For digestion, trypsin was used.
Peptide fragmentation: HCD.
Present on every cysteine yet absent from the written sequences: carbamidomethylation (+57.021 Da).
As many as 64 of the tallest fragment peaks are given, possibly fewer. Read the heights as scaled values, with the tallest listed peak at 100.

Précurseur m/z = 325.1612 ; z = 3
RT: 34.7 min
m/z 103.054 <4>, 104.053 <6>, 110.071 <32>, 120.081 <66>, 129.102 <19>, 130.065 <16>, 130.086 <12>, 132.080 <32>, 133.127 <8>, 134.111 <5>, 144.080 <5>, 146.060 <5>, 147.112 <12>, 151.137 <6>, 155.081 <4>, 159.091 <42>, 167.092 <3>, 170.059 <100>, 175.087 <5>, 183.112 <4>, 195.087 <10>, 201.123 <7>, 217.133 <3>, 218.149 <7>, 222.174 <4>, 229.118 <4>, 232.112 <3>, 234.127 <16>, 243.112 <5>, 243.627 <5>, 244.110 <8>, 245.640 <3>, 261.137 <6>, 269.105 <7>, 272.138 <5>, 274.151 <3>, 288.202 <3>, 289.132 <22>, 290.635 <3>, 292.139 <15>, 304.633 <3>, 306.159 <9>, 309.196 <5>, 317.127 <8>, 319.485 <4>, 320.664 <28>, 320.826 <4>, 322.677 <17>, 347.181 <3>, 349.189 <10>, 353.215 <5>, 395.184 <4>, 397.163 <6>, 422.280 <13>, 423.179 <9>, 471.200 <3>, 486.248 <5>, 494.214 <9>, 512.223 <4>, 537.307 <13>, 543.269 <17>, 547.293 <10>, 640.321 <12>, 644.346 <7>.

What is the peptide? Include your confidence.
1. WFPGHMAK, probability 0.99

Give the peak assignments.
M immonium 104.053, H immonium 110.071, F immonium 120.081, y1-H2O 129.102, y1-NH3 130.086, y1 147.112, W immonium 159.091, y2-NH3 201.123, y2 218.149, y4++ 243.627, y5++ 272.138, internal PGH 292.139, a2 306.159, parent-NH3+++ 319.485, y6++ 320.664, y3 349.189, internal GHMA 397.163, internal PGHM 423.179, y4 486.248, internal PGHMA 494.214, y5 543.269, y6 640.321

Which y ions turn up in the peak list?
y1, y2, y3, y4, y5 and y6.

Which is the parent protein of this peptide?
Mitochondrial ribosome-associated GTPase 1 (MTG1, Q9BT17), residues 30 to 37.

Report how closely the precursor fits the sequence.
Since the calculated m/z is 325.1619, the error works out to -2.3 ppm.